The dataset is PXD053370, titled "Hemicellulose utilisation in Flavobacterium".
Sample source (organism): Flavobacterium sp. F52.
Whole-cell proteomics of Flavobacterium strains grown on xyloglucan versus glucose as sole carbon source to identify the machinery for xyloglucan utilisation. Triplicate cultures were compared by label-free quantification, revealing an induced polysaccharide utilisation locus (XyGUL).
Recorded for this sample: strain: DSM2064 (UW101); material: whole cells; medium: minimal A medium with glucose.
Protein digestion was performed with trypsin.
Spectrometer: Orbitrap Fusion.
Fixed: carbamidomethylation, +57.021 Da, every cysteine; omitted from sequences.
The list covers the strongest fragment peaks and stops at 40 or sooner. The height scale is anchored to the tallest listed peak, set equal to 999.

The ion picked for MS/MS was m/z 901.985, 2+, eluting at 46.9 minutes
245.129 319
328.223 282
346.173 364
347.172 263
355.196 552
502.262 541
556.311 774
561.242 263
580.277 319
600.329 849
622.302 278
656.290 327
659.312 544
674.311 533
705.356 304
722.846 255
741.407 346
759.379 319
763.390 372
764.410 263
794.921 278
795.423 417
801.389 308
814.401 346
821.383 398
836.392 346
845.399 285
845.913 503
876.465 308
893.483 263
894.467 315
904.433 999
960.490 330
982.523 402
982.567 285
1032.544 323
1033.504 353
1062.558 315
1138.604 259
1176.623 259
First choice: TILADLNWLYNELPK - high
PTMs: none
Theoretical neutral mass: 1801.9614 Da
Residues whose order the peaks leave open: T1-I2, A4-L6, W8-L9, N11-K15
Peak identities:
245.129 319 unassigned
328.223 282 b3
346.173 364 unassigned
347.172 263 unassigned
355.196 552 unassigned
502.262 541 unassigned
556.311 774 unassigned
561.242 263 unassigned
580.277 319 unassigned
600.329 849 y5
622.302 278 unassigned
656.290 327 unassigned
659.312 544 unassigned
674.311 533 unassigned
705.356 304 unassigned
722.846 255 unassigned
741.407 346 b7
759.379 319 unassigned
763.390 372 y6
764.410 263 unassigned
794.921 278 y13++
795.423 417 y13++ 13C
801.389 308 unassigned
814.401 346 unassigned
821.383 398 unassigned
836.392 346 unassigned
845.399 285 unassigned
845.913 503 unassigned
876.465 308 unassigned
893.483 263 precursor-NH3++
894.467 315 unassigned
904.433 999 unassigned
960.490 330 unassigned
982.523 402 unassigned
982.567 285 unassigned
1032.544 323 unassigned
1033.504 353 unassigned
1062.558 315 y8
1138.604 259 unassigned
1176.623 259 y9